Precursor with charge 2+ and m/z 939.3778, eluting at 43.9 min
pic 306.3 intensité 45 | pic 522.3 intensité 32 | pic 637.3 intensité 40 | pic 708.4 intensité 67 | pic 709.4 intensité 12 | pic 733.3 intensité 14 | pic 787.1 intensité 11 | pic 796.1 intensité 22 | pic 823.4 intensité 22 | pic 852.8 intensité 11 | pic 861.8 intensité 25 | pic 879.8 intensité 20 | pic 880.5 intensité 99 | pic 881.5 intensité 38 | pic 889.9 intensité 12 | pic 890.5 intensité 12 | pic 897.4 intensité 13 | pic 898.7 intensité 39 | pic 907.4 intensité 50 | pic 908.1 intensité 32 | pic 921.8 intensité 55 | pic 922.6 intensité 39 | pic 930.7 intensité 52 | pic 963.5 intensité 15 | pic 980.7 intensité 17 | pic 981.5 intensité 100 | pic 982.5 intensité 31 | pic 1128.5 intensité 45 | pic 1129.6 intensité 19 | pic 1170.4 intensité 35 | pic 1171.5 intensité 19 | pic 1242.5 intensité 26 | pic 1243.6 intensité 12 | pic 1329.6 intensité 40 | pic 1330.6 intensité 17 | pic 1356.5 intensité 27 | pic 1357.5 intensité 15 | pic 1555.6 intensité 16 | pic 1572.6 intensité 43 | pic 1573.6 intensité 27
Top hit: VGMNM[+15.9949]SNFTGDADTDMR
Assignment confidence: moderate
Not ruled out: VGM[+15.9949]NMSNFTGDADTDMR (very low)
Peak annotations for the leading candidate: 306.3 = y2, 522.3 = y4, 637.3 = y5, 708.4 = y6, 709.4 = y6 M+1, 733.3 = b7-NH3, 796.1 = y14^2, 823.4 = y7, 861.8 = y15^2, 880.5 = y8, 881.5 = y8 M+1, 889.9 = y16^2, 897.4 = b8, 930.7 = prec-H2O^2, 963.5 = y9-H2O, 981.5 = y9, 982.5 = y9 M+1, 1128.5 = y10, 1129.6 = y10 M+1, 1170.4 = b11, 1171.5 = b11 M+1, 1242.5 = y11, 1243.6 = y11 M+1, 1329.6 = y12, 1330.6 = y12 M+1, 1356.5 = b13, 1357.5 = b13 M+1, 1555.6 = b15-NH3, 1572.6 = b15

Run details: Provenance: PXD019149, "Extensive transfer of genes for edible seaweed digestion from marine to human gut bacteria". The sample was sourced from Bacteroides thetaiotaomicron. Experimental condition: strain: 3731. The proteins were cleaved with trypsin. Acquired on LTQ Orbitrap Classic with CID. MS2 resolution: low (0.5 m/z tolerance).